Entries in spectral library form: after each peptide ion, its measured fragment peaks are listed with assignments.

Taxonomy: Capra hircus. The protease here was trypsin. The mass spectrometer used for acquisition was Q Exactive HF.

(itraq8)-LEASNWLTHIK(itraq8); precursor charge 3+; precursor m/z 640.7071
• 102.055 [65] <immonium E>
• 110.071 [999] <immonium H>
• 130.065 [168]
• 130.086 [57]
• 136.076 [67]
• 139.087 [54]
• 141.092 [135]
• 145.100 [95]
• 147.109 [209]
• 149.117 [54]
• 153.108 [56]
• 157.098 [53]
• 159.091 [389] <immonium W>
• 159.105 [80]
• 163.111 [64]
• 165.118 [56]
• 170.060 [56]
• 175.119 [61]
• 183.150 [58]
• 201.182 [178]
• 203.184 [350]
• 205.192 [69]
• 219.192 [135]
• 221.194 [201]
• 223.156 [92] <internal HI-CO>
• 223.201 [44]
• 227.436 [70]
• 235.119 [38]
• 239.114 [59] <internal TH>
• 243.134 [36]
• 251.151 [64] <internal HI>
• 280.202 [64]
• 304.221 [40]
• 305.208 [134]
• 317.172 [35]
• 323.220 [112]
• 338.237 [37]
• 351.233 [37] <y3 2+>
• 362.230 [44]
• 382.224 [150]
• 404.275 [119]
• 418.292 [158] <b1>
• 440.275 [44]
• 451.315 [354] <y1>
• 461.299 [51]
• 497.331 [40]
• 522.348 [73]
• 547.338 [133] <b2>
• 552.361 [41]
• 564.401 [141] <y2>
• 570.861 [53]
• 575.343 [42]
• 590.358 [55]
• 618.378 [73] <b3>
• 687.402 [48] <y9 2+>
• 699.425 [50]
• 701.449 [51] <y3>
• 705.406 [46] <b4>
• 706.434 [47]
• 802.493 [78] <y4>
• 819.447 [281] <b5>
• 876.465 [39]
• 977.533 [43] <a6>
• 1005.531 [87] <b6>
Probability correct: 0.99